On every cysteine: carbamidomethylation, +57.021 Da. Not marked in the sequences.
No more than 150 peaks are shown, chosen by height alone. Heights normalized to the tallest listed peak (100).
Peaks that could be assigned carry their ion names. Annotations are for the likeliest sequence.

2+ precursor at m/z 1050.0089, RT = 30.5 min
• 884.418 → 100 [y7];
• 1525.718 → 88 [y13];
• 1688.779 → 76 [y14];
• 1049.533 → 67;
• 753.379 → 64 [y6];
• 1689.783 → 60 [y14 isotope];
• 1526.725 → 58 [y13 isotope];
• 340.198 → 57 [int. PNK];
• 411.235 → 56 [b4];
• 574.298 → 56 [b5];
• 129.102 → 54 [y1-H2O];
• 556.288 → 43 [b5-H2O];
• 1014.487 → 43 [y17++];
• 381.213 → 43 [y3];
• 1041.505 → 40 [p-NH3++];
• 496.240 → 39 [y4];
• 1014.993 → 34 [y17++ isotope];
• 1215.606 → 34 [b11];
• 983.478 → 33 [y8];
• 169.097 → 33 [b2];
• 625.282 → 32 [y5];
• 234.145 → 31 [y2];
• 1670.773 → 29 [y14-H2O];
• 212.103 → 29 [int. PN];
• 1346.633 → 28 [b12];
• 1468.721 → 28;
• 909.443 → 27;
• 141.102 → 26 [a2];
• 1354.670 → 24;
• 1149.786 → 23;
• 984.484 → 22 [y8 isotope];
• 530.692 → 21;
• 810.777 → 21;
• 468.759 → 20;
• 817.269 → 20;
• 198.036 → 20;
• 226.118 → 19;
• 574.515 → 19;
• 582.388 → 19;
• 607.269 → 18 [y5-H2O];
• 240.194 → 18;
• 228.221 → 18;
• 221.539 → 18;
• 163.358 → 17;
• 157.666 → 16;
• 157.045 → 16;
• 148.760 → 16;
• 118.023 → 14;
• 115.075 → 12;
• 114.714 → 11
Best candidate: APNKYGDEQLVMKEDFSK [confident, 99%]
Modifications: none; Error: -0.4 ppm; Explained intensity: 72%; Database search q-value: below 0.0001; Precursor neutral mass: 2098.003 Da; Stretches of unproven order: N3-K4, G6-L10, S17-K18

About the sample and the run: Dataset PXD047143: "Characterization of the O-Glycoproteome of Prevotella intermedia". Source species: Prevotella intermedia ATCC 25611 = DSM 20706. Sample conditions: strain: ATCC 25611. Digestion was done with trypsin. The instrument in this experiment was Orbitrap Fusion Lumos.